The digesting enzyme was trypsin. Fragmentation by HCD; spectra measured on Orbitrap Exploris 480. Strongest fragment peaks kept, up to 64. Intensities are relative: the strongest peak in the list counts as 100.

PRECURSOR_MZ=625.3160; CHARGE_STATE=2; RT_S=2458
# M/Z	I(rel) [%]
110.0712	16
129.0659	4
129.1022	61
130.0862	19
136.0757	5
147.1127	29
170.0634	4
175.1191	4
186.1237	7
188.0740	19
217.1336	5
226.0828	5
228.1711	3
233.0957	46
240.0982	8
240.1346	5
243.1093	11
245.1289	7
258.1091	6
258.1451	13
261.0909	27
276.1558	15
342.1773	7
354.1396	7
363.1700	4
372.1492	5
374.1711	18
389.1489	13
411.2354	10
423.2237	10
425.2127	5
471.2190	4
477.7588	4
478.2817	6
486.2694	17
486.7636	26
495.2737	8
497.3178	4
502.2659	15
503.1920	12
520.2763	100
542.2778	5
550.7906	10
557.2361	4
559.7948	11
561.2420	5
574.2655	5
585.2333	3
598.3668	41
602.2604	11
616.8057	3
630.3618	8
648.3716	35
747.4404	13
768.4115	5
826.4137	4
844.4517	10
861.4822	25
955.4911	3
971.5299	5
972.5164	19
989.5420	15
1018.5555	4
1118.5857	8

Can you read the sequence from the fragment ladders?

Precursor m/z 625.3160 at 2+ works out to 1248.617 Da neutral mass.

The y-ion series, read from the C-terminus, with a start of 19.018 (water plus a proton):
y1 147.1127: +128.0949 = K
y2 276.1558: +129.0431 = E
y3 423.2237: +147.0679 = F
y4 520.2763: +97.0526 = P
y5 648.3716: +128.0953 = K
y6 747.4404: +99.0688 = V
y7 861.4822: +114.0418 = N
y8 989.5420: +128.0598 = Q
y9 1118.5857: +129.0437 = E
Difference between MH+ and the last y ion: 131.04 = M

The b-ion series, read from the N-terminus, with a start of 1.007 (one proton):
b2 261.0909: +260.0836 = a gap that may be E + M (this step gives no order)
b3 389.1489: +128.0580 = Q
b4 503.1920: +114.0431 = N
b5 602.2604: +99.0684 = V

The assignment is MEQNVKPFEK, and calculation gives its mass as 1248.617 Da.

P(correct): 99%
Explained peaks: 129.1022 -> y1-H2O+ | 130.0862 -> y1-NH3+ | 147.1127 -> y1+ | 217.1336 -> internal PF-CO | 228.1711 -> internal VK | 233.0957 -> a2+ | 240.0982 -> internal EQ-H2O | 243.1093 -> internal QN | 245.1289 -> internal PF | 258.1091 -> internal EQ | 258.1451 -> y2-H2O+ | 261.0909 -> b2+ | 276.1558 -> y2+ | 342.1773 -> internal QNV | 354.1396 -> internal EQN-H2O | 372.1492 -> internal EQN | 374.1711 -> internal PFE | 389.1489 -> b3+ | 423.2237 -> y3+ | 471.2190 -> internal EQNV | 486.2694 -> y8-H2O++ | 486.7636 -> y8-NH3++ | 495.2737 -> y8++ | 502.2659 -> y4-H2O+ | 503.1920 -> b4+ | 520.2763 -> y4+ | 550.7906 -> y9-H2O++ | 559.7948 -> y9++ | 574.2655 -> a5+ | 585.2333 -> b5-NH3+ | 602.2604 -> b5+ | 616.8057 -> p-NH3++ | 630.3618 -> y5-H2O+ | 648.3716 -> y5+ | 747.4404 -> y6+ | 844.4517 -> y7-NH3+ | 861.4822 -> y7+ | 971.5299 -> y8-H2O+ | 972.5164 -> y8-NH3+ | 989.5420 -> y8+ | 1118.5857 -> y9+